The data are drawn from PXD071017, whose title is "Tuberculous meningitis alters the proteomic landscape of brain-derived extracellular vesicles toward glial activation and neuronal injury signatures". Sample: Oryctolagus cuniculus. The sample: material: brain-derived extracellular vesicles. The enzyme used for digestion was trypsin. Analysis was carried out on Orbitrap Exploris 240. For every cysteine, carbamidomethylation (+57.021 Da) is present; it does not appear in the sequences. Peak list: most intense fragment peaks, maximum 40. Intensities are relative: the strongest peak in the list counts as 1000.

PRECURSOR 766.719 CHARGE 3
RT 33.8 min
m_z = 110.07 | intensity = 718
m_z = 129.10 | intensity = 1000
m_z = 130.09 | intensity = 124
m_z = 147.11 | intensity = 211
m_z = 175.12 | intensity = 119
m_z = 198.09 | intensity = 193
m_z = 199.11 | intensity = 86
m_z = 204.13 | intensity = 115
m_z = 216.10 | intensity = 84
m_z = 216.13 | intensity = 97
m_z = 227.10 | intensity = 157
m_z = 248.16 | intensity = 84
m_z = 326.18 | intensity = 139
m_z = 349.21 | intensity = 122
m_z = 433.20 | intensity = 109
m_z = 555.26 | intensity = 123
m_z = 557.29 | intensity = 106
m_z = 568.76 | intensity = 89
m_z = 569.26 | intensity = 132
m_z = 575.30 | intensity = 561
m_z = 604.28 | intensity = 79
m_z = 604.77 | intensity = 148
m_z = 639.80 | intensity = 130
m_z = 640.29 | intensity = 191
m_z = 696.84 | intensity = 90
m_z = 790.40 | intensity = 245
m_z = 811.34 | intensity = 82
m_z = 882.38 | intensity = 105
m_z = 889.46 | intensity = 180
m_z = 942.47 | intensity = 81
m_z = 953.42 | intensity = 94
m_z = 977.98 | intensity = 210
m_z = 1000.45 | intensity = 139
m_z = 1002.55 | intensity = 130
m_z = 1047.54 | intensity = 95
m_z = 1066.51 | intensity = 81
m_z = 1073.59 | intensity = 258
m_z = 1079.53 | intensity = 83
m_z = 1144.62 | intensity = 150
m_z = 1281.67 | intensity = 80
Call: QSKPGEDFQHAALVSQPETTK
Reliability: 99%
Modifications: none; Molecular formula: C99H156N28O35; Monoisotopic mass: 2297.1288 Da; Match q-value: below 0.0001; Precursor neutral mass: 2297.135 Da
Annotation: y1 (147.11) | y2 (248.16) | y3 (349.21) | y5 (575.30) | y7 (790.40) | y8 (889.46) | y9 (1002.55) | y10 (1073.59) | y11 (1144.62) | y12 (1281.67) | y18(2+) (977.98) | b2 (216.10) | y1-18 (129.10) | y1-17 (130.09) | y5-18 (557.29) | b2-18 (198.09) | b3-18 (326.18) | b9-17 (1000.45) | b10-18(2+) (568.76) | b10-17(2+) (569.26) | b11-18(2+) (604.28) | b11-17(2+) (604.77) | b12-18(2+) (639.80) | b12-17(2+) (640.29) | b13-17(2+) (696.84) | int(PE-28) (199.11) | int(SK) (216.13) | int(PE) (227.10) | Imm-H (110.07)